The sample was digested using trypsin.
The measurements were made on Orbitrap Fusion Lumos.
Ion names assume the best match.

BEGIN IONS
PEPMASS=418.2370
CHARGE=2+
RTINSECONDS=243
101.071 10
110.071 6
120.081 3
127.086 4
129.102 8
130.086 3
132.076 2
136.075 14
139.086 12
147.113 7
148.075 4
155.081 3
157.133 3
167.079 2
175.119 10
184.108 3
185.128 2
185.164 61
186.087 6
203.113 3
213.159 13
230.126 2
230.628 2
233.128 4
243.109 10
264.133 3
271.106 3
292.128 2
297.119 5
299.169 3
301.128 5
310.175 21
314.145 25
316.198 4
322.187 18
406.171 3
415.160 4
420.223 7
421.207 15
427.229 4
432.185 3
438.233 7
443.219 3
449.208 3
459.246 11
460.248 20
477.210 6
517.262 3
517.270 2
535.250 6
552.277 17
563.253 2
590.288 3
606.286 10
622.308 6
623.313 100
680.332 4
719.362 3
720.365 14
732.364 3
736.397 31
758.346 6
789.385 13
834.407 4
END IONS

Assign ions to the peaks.
101.071 [imm. Q]; 129.102 [y1-H2O]; 130.086 [y1-NH3]; 136.075 [imm. Y]; 147.113 [y1]; 157.133 [int. LA-CO]; 185.128 [int. LA]; 185.164 [a2]; 186.087 [int. AN]; 213.159 [b2]; 243.109 [int. NQ]; 264.133 [int. QY-CO]; 292.128 [int. QY]; 299.169 [int. LAN]; 310.175 [y2]; 314.145 [int. ANQ]; 406.171 [int. NQY]; 420.223 [y3-H2O]; 421.207 [y3-NH3]; 427.229 [int. LANQ]; 438.233 [y3]; 477.210 [int. ANQY]; 535.250 [y4-NH3]; 552.277 [y4]; 606.286 [y5-NH3]; 623.313 [y5]; 736.397 [y6]

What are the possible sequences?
{"VLANQYK": "very high, 99%"}